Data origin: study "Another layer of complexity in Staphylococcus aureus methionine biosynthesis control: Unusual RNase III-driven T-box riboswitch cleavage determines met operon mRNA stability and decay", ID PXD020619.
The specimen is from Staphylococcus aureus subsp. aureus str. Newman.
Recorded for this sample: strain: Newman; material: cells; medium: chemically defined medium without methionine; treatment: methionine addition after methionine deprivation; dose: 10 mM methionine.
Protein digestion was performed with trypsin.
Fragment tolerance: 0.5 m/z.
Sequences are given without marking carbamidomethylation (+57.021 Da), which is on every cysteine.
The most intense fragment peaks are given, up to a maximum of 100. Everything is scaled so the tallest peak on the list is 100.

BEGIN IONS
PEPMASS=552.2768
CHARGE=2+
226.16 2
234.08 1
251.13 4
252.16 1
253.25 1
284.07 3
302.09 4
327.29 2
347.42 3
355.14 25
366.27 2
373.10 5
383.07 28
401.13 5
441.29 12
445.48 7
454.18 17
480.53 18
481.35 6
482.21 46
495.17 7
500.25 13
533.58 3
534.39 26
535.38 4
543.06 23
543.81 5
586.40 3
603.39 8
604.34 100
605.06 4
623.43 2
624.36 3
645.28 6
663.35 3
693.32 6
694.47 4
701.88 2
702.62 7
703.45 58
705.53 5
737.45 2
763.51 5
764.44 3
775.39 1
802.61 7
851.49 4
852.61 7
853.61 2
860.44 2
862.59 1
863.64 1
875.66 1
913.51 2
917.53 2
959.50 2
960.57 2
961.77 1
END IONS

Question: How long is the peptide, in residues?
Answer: Number of residues: 10.

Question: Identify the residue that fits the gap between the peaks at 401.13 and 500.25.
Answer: Measured gap 99.12 versus residue mass 99.07: a match to valine (V).

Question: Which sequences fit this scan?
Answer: EGDVVYNTAK(+8)
Certainty: firm
Next best: none found

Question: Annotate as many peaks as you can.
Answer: 226.16 [y2], 327.29 [y3], 441.29 [y4], 604.34 [y5], 703.45 [y6], 802.61 [y7], 917.53 [y8], 302.09 [b3], 401.13 [b4], 500.25 [b5], 663.35 [b6], 586.40 [y5-H2O], 284.07 [b3-H2O], 383.07 [b4-H2O], 482.21 [b5-H2O], 645.28 [b6-H2O], 860.44 [b8-H2O], 373.10 [a4], 543.06 [prec-H2O++]

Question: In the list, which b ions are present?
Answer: b3, b4, b5 and b6.

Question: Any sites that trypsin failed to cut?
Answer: There are none.

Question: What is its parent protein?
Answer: Bifunctional autolysin (atl, P0C5Z8), residues 508 to 517; it is shared, with other genes numbering 15.